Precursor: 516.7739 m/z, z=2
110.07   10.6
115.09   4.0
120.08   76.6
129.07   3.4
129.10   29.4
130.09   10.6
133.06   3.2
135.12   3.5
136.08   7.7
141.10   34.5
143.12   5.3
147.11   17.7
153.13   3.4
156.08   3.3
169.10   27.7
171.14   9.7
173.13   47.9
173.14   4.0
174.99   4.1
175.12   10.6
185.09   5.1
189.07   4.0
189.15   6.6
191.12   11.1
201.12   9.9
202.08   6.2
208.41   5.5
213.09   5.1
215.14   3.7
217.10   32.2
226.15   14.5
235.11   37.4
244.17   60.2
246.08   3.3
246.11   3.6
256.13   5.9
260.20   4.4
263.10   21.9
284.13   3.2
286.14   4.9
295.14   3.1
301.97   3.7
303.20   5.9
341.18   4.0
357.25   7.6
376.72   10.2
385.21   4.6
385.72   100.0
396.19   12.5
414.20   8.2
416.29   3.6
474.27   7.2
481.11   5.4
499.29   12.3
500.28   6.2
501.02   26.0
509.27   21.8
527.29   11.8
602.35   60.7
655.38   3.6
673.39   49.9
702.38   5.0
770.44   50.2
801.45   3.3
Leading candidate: FDPASGTLPK [very high]
Mass error: +4.3 ppm
Bonds covered: 6 of 9
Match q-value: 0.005
Precursor neutral mass: 1031.533 Da
Residues the ladder does not order: F1-D2, S5-T7
Peak labels:
  120.08 Imm-F
  129.10 y1-H2O
  130.09 y1-NH3
  141.10 internal PA-CO
  147.11 y1
  169.10 internal PA
  185.09 internal DP-CO
  213.09 internal DP
  215.14 internal TL
  226.15 y2-H2O
  235.11 a2
  244.17 y2
  246.11 internal SGT
  256.13 internal PAS
  263.10 b2
  284.13 internal DPA
  357.25 y3
  376.72 y8-H2O(2+)
  385.72 y8(2+)
  414.20 internal PASGT
  527.29 internal PASGTL
  602.35 y6
  655.38 y7-H2O
  673.39 y7
  770.44 y8

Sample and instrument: Digestion of the proteins employed trypsin. Fragmentation was carried out by HCD, with Q Exactive as the instrument.